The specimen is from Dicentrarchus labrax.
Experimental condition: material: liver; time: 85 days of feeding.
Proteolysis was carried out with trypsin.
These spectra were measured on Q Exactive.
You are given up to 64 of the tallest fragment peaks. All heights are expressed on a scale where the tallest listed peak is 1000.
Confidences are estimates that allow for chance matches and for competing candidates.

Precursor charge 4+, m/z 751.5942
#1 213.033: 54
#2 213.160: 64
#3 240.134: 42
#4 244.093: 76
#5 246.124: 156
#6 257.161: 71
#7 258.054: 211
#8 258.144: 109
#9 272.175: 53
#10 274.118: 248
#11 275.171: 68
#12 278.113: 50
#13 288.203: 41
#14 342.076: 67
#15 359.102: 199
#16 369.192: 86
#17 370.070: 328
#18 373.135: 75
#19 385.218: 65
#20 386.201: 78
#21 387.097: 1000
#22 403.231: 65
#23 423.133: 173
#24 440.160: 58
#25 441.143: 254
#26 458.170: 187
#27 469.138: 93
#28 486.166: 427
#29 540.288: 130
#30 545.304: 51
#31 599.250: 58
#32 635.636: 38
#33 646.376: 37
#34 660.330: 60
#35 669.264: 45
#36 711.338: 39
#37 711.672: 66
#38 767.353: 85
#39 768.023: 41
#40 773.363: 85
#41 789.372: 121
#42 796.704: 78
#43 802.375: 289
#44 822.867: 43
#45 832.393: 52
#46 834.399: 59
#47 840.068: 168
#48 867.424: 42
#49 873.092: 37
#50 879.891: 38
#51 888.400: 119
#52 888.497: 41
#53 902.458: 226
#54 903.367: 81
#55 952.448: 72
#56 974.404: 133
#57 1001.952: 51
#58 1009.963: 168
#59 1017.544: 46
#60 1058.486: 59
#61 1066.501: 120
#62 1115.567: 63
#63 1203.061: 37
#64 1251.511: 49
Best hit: C[Carbamidomethyl]N[Ammonia-loss]EVISWLDKNQTAERDEYEHQQK
Confidence: 75%
Runners-up: something unlisted, probability 25%
Neutral mass: 3002.348 Da
Fragment assignments:
213.160,internal VI
246.124,internal SW-CO
257.161,y2-H2O
258.054,b2
258.144,y2-NH3
274.118,internal SW
275.171,y2
359.102,a3
370.070,b3-NH3
385.218,y3-H2O
386.201,y3-NH3
387.097,b3
403.231,y3
458.170,a4
469.138,b4-NH3
486.166,b4
540.288,y4
599.250,b5
711.338,y17(3+)
711.672,y17(3+) M+1
767.353,y12(2+)
773.363,y18(3+)
802.375,y19(3+)
822.867,y13-NH3(2+)
832.393,y6
840.068,y20(3+)
873.092,y21(3+)
879.891,y14-NH3(2+)
888.400,y14(2+)
952.448,y15(2+)
1009.963,y16(2+)
1066.501,y17(2+)
1203.061,y19(2+)